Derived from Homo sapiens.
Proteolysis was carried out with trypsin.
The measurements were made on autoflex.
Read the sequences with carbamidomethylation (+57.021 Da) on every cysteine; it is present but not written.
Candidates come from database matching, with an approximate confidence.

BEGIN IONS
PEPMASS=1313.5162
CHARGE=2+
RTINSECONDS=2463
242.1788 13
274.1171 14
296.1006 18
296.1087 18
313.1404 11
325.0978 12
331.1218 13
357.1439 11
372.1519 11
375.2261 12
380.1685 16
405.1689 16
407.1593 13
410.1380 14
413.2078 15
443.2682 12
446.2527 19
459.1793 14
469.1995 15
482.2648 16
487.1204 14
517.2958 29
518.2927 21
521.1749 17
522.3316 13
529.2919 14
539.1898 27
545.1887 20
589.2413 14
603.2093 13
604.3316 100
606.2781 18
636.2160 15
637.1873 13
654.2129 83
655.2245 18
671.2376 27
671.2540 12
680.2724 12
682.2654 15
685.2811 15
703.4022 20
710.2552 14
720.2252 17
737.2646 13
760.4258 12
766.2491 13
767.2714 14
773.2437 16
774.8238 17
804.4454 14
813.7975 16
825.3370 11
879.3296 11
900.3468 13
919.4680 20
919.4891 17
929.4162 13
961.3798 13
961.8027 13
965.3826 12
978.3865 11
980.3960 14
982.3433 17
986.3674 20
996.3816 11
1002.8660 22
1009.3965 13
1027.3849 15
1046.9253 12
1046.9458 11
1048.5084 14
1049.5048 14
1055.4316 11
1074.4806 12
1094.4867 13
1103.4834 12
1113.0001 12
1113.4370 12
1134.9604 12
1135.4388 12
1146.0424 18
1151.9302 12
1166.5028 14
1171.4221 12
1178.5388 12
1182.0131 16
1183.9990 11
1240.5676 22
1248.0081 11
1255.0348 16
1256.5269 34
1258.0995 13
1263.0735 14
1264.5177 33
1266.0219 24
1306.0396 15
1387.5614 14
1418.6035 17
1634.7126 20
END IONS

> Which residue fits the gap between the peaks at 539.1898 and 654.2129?
It works out to 115.0231, which fits aspartate (D) (residue mass 115.0269).

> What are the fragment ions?
296.1087 → a2
331.1218 → int SQD
372.1519 → int QDQ
375.2261 → y3
446.2527 → y4
459.1793 → int SQDQ
517.2958 → y5
521.1749 → b4-H2O
539.1898 → b4
604.3316 → y6
636.2160 → b5-H2O
637.1873 → b5-NH3
654.2129 → b5
703.4022 → y7
804.4454 → y8
919.4680 → y9
978.3865 → b8-H3PO4
1048.5084 → y10
1049.5048 → y10 isotope
1264.5177 → prec-H3PO4++
1418.6035 → y13-NH3

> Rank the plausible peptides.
{"YCSQDQLT(ph)DEEEEDTVSAADLK": 0.95}

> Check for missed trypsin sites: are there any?
None were missed.